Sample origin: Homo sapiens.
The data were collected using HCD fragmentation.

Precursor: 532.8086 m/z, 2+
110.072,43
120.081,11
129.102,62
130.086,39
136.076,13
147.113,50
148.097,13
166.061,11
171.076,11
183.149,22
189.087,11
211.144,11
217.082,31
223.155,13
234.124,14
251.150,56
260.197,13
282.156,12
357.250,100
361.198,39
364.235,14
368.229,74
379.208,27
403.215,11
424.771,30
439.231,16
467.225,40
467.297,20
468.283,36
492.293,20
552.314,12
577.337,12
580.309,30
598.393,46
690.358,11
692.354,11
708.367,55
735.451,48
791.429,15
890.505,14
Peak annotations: 147.113: y1 +K, 260.197: y2 +L, 357.250: y3 +P, 598.393: y5 +LQ, 735.451: y6 +H, 368.229: y6++, 424.771: y7++ +I, 217.082: b2 +TD, 467.225: b4 +IH, 580.309: b5 +L, 708.367: b6 +Q, 403.215: b7++ +P, 129.102: y1-H2O, 130.086: y1-NH3, 467.297: y4-H2O, 468.283: y4-NH3, 690.358: b6-H2O, 189.087: a2, 439.231: a4, 552.314: a5, 183.149: internal PL-CO, 211.144: internal PL, 223.155: internal IH-CO, 251.150: internal IH, 364.235: internal IHL, 379.208: internal HLQ, 492.293: internal IHLQ, 110.072: imm H
Best hit: TDIHLQPLK (confidence 0.99)
Formula: C48H81N13O14; Theoretical neutral mass: 1063.6026 Da; Error: +0.0 ppm; Intensity explained: 84%; Bonds covered: 7 of 8; Species: Homo sapiens; Observed mass: 1063.603 Da; Order not fixed by the main ion series: T1-D2